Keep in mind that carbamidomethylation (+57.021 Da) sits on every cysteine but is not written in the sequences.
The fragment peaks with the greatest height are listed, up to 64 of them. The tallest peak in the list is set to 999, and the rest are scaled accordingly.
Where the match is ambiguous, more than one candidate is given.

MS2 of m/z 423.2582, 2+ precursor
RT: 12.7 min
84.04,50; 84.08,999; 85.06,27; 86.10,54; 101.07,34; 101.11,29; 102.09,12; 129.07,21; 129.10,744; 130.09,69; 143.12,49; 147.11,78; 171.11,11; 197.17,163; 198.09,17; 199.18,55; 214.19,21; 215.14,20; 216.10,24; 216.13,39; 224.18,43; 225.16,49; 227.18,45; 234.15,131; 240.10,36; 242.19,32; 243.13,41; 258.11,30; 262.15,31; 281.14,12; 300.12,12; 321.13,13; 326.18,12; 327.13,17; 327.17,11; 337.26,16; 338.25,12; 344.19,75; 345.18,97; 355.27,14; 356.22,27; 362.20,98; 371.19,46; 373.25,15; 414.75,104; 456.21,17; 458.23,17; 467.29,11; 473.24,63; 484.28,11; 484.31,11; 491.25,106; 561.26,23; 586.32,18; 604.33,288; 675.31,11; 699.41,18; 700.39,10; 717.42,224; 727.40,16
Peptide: KLLEQSK [secure]
Mods: none
Elemental formula: C37H68N10O12
Precursor mass error: +0.0 ppm
Matched intensity: 83%
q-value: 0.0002
Species: Pisum sativum
Observed mass: 844.502 Da
Matched peaks: 84.04 Imm-E-H2O | 84.08 Imm-K-NH3 | 86.10 Imm-L/I | 101.07 Imm-Q | 101.11 a1 | 129.10 y1-H2O | 130.09 y1-NH3 | 147.11 y1 | 214.19 a2 | 216.13 y2-H2O | 224.18 b2-H2O | 225.16 b2-NH3 | 234.15 y2 | 242.19 b2 | 337.26 b3-H2O | 338.25 b3-NH3 | 344.19 y3-H2O | 345.18 y3-NH3 | 355.27 b3 | 356.22 internal LLE | 362.20 y3 | 371.19 internal LEQ | 414.75 parent-NH3++ | 458.23 internal LEQS | 467.29 b4-NH3 | 473.24 y4-H2O | 491.25 y4 | 586.32 y5-H2O | 604.33 y5 | 699.41 b6 | 700.39 y6-NH3 | 717.42 y6

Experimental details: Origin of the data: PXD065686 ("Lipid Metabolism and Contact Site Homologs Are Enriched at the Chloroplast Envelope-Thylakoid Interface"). The material is from Lathyrus oleraceus. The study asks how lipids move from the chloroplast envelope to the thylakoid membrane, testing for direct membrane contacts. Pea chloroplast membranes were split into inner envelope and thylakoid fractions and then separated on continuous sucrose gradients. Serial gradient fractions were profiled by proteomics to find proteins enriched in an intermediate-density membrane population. Recorded for this sample: material: chloroplast membrane fraction; extract: sucrose gradient membrane fraction, in-gel tryptic digest. Peptides were produced with trypsin as the protease. MS/MS acquired on Orbitrap Eclipse.